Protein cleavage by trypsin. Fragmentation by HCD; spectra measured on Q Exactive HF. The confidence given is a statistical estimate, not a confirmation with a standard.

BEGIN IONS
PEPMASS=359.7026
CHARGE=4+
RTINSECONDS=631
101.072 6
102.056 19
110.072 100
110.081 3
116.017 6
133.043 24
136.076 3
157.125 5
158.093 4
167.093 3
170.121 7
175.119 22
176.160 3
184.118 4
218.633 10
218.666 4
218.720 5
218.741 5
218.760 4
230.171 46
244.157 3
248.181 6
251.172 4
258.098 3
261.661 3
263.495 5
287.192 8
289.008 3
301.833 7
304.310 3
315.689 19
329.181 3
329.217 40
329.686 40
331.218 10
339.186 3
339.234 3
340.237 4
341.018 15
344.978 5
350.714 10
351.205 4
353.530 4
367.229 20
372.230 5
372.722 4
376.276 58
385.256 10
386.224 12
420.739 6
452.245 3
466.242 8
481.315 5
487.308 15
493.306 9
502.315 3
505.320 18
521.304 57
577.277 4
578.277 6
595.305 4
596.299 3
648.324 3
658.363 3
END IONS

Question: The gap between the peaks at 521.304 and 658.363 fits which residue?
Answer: Spacing 137.059 -> histidine (H), residue mass 137.059.

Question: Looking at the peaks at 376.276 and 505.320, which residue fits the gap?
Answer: The observed gap, 129.044, agrees with the residue mass of glutamate (E), 129.043.

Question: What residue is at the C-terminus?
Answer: Lysine, K.

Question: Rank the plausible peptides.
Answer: [+229.1629]-GPHHLC[+57.0215]EK[+229.1629], 0.99

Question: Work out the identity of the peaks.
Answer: immonium E = 102.06; immonium H = 110.07; immonium C(cam) = 133.04; tag ion = 230.17; y2-H2O++ = 244.16; b1 = 287.19; b4++ = 329.69; y1 = 376.28; b5++ = 386.22; b6++ = 466.24; y2-H2O = 487.31; a3 = 493.31; y2 = 505.32; b3 = 521.30; y3-NH3 = 648.32; b4 = 658.36

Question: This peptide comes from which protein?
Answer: Spectrin repeat containing nuclear envelope protein 1 (Syne1, A0ABK0LEP2), residues 1059 to 1066 (shared; other genes: 2).